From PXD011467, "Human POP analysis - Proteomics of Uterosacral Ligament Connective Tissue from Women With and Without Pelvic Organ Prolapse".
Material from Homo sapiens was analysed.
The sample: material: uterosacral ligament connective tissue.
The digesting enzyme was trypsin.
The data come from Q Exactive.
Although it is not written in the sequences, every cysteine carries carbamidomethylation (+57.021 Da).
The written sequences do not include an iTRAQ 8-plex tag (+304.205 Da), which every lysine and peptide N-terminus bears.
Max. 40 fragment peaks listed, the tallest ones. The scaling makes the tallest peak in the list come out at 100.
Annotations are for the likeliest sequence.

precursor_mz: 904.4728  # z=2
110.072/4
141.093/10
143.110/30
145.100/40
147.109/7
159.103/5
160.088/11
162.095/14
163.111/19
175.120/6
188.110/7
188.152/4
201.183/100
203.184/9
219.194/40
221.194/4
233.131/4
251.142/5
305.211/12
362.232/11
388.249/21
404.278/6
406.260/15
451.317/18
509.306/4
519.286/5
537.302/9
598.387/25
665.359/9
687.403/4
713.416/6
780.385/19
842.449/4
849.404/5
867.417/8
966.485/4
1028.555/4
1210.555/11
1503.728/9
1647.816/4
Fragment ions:
305.211	tag ion
406.260	b1
451.317	y1
509.306	a2
519.286	b2-H2O
537.302	b2
598.387	y2
665.359	b3
713.416	y3
780.385	b4
842.449	y4
849.404	b5-H2O
867.417	b5
966.485	b6
1028.555	y6
1210.555	b8
Peptide: TMQDSVEDFK
Conf.: 99%
Other possibilities: nothing close
Mods: only the fixed ones | Molecular formula: C64[13C]14H126N18[15N]2O26S | Precursor mass error: +1.5 ppm | Intensity explained: 30% | Bond coverage: 9 of 9 | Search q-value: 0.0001 | Protein match: Keratin, type II cytoskeletal 4 (KRT4, P19013) | Organism: Homo sapiens | Residues the ladder does not order: none